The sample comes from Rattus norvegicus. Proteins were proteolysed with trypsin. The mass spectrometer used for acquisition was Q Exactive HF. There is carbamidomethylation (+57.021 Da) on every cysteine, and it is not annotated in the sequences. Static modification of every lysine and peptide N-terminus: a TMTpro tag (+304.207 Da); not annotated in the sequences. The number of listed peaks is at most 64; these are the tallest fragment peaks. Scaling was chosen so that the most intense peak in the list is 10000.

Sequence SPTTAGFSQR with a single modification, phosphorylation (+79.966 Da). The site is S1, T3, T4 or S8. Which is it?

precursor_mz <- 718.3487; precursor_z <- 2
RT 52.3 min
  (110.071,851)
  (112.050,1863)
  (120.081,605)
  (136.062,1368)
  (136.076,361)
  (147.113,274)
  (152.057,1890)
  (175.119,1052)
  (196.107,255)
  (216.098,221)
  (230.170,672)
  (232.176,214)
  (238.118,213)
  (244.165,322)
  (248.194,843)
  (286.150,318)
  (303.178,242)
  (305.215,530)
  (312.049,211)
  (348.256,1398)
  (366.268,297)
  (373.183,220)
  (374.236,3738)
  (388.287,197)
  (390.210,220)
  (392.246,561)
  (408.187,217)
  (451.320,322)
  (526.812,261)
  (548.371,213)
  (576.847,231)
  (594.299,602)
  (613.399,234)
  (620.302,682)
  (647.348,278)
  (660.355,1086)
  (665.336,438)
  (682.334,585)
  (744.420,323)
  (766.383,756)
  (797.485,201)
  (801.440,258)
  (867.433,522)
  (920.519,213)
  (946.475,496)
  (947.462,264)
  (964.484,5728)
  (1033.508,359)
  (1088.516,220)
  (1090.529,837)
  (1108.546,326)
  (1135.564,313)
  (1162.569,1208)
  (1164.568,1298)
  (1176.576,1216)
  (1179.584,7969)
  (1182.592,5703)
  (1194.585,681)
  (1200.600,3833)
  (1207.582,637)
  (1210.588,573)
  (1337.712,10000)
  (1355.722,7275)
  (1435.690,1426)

y8 at 867.433 and y9 at 964.484 will fit S1 but will not fit T3. Take y7 at 766.383, y8 at 867.433 and y9 at 964.484: this evidence fits S1 and not T4. y5 at 594.299, y7 at 766.383 and y9 at 964.484 can be matched with the modification on S1, but not with it on S8. Modification site S1, peptide S(ph)PTTAGFSQR.

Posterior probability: 99%
Peak labels: 120.081 (F immonium), 175.119 (y1), 286.150 (y2-NH3), 303.178 (y2), 305.215 (tag ion), 373.183 (y3-NH3), 390.210 (y3), 594.299 (y5), 665.336 (y6), 744.420 (b5-H3PO4), 766.383 (y7), 801.440 (b6-H3PO4), 867.433 (y8), 946.475 (y9-H2O), 947.462 (y9-NH3), 964.484 (y9), 1435.690 (parent)